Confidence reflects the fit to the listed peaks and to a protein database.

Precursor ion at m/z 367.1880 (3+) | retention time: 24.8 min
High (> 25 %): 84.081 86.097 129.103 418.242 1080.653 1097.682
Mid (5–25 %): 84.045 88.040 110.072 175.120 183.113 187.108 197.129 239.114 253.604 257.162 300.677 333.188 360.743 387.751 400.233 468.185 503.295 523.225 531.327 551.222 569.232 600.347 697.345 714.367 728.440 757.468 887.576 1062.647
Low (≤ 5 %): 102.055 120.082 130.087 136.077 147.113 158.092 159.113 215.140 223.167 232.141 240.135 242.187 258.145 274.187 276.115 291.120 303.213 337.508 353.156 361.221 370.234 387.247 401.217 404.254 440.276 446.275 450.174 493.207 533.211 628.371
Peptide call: HTNDTIGSVR
Posterior probability: 99%
Calculated monoisotopic mass: 1098.5418 Da
Error: +0.4 ppm
Explained intensity: 50%
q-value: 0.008
Stretches of unproven order: H1-T2
Fragment matches: y1 (175.12) | y2 (274.19) | y3 (361.22) | y4 (418.24) | y5 (531.33) | b2 (239.11) | b3 (353.16) | b4 (468.19) | b5 (569.23) | y1-NH3 (158.09) | y2-NH3 (257.16) | y4-H2O (400.23) | y4-NH3 (401.22) | b4-H2O (450.17) | b5-H2O (551.22) | b5-H2O 2+ (276.12) | int(SV-CO) (159.11) | int(SV) (187.11) | int(TI-H2O) (197.13) | int(TI) (215.14) | int(IGS-H2O) (240.14) | int(IGS) (258.15) | imm. L/I (86.10) | imm. D (88.04) | imm. H (110.07)

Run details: Taxon: Homo sapiens. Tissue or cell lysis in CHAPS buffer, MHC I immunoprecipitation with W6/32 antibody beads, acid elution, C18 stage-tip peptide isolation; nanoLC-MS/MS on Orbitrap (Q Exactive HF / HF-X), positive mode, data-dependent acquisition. Sample conditions: extract: MHC class I immunoprecipitated peptides. Enzyme field: none; sample not digested.